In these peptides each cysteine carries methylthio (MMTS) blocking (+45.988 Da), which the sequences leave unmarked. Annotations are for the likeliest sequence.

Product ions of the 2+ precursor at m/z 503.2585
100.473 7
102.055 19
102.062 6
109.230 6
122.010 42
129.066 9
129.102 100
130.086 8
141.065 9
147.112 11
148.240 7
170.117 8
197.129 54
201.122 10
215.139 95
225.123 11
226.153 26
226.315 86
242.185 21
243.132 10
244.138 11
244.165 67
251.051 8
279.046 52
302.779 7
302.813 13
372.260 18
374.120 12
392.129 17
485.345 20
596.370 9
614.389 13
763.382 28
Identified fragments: a1+ 102.06 | y1-H2O+ 129.10 | y1-NH3+ 130.09 | y1+ 147.11 | a2+ 215.14 | b2-H2O+ 225.12 | y2-H2O+ 226.15 | LK internal 242.19 | b2+ 243.13 | y2+ 244.17 | CE-CO internal 251.05 | CE internal 279.05 | y3+ 372.26 | b3-H2O+ 374.12 | b3+ 392.13 | y4+ 485.35 | y5-H2O+ 596.37 | y5+ 614.39 | y6+ 763.38
Top hit: ELCELKPK
Estimated probability: 99%
Calculated mass: 1004.5035 Da | Precursor error: -1.0 ppm | Share of listed intensity explained: 66% | Cleavages seen: 6 of 7 | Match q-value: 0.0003 | From protein: Cysteine and histidine-rich domain-containing protein 1 (CHORDC1, Q9UHD1) | Protein positions: 84-91 | Precursor neutral mass: 1004.502 Da | Order not fixed by the main ion series: E1-L2

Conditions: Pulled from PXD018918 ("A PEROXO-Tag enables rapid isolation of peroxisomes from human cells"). Derived from Homo sapiens. The digest was prepared with trypsin. Data were collected on Q Exactive HF-X.